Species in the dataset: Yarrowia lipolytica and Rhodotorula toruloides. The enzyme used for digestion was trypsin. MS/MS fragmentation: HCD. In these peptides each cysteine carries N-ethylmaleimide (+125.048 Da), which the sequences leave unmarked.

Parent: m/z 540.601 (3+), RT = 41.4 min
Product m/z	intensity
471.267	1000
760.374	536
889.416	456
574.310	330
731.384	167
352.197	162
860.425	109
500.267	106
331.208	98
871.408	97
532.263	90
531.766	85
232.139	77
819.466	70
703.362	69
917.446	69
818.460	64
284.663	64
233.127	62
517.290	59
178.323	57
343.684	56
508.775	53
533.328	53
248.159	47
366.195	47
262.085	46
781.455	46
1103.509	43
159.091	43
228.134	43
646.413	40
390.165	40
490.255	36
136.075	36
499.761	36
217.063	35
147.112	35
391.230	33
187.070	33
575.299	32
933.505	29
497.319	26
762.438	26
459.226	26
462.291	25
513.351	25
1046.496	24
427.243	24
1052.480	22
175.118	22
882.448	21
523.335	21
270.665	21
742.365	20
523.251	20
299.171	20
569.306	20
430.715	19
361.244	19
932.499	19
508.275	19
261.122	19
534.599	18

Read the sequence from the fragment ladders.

Converting the precursor at m/z 540.601 (3+) to neutral mass gives 1618.781 Da.

y ions, from the C-terminus, starting at water plus a proton (19.018):
y1 175.118: +156.100 = R
y2 232.139: +57.021 = G
y3 331.208: +99.069 = V
y4 517.290: +186.082 = W
y5 574.310: +57.020 = G
y? 760.374: +186.064 = a gap that may be W, or A + D, or E + G (this step gives no order)
y? 889.416: +129.042 = E
y? 1052.480: +163.064 = Y
Mass difference, last y ion to MH+: 567.31 = residues not identified by this step

With a proton (1.007) as the starting point, the b ladder from the N-terminus reads:
b? 471.267: +470.260 = residues not identified by this step
b? 731.384: +260.117 = a gap that may be L/I + M(+15.99), or P + Y (this step gives no order)
b? 860.425: +129.041 = E
b? 917.446: +57.021 = G
b? 1046.496: +129.050 = E
b? 1103.509: +57.013 = G

Between the cleavages of b 471.267 and y 1052.480, by the precursor mass: 97.05 = P

Sequence with mass gaps: (470.260 Da)PYEGEGWVGR.

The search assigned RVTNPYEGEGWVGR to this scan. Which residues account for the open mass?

- RVTN: calculated 470.260, observed 470.260
Whole peptide: calculated 1618.785 Da, measured 1618.781.

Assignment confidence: secure
Matched peaks: {"b4": 471.267, "y7": 760.374, "y8": 889.416, "y5": 574.310, "b6": 731.384, "b7": 860.425, "y3": 331.208, "y8-H2O": 871.408, "y2": 232.139, "b8": 917.446, "b5(2+)": 284.663, "int PY-CO": 233.127, "y4": 517.290, "b6(2+)": 366.195, "b10": 1103.509, "immonium W": 159.091, "int PYE": 390.165, "immonium Y": 136.075, "int EG": 187.070, "b8(2+)": 459.226, "b9": 1046.496, "y9": 1052.480, "y1": 175.118, "y7-H2O": 742.365, "b7(2+)": 430.715, "int PY": 261.122, "precursor-H2O(3+)": 534.599}
Probable co-eluting peptide: M(ox)NGDLATLTK (2+), giving y1 147.112, y2 248.159, b2 262.085, y3 361.244, y4 462.291, y5 533.328, y6 646.413, y8 818.460, y9 932.499